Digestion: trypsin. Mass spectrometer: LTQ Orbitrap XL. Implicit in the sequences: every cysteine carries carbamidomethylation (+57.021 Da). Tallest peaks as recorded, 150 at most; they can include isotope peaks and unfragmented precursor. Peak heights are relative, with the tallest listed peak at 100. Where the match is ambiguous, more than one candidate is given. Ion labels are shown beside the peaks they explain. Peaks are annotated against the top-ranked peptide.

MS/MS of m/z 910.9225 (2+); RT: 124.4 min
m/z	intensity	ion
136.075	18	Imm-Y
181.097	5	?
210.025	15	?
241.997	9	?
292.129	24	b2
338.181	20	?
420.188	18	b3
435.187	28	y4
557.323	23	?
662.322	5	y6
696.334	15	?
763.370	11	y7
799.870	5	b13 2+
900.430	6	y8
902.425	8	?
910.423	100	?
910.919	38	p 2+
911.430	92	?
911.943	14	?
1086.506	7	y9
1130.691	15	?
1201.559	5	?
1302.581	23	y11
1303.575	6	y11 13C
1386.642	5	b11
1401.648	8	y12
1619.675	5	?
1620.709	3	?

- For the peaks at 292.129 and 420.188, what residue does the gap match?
  Here the gap is 128.059, a match for glutamine (Q) with its residue mass of 128.059.

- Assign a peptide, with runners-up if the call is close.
  YQQVTDWHTRAPN(+0.98)GF, probability 0.95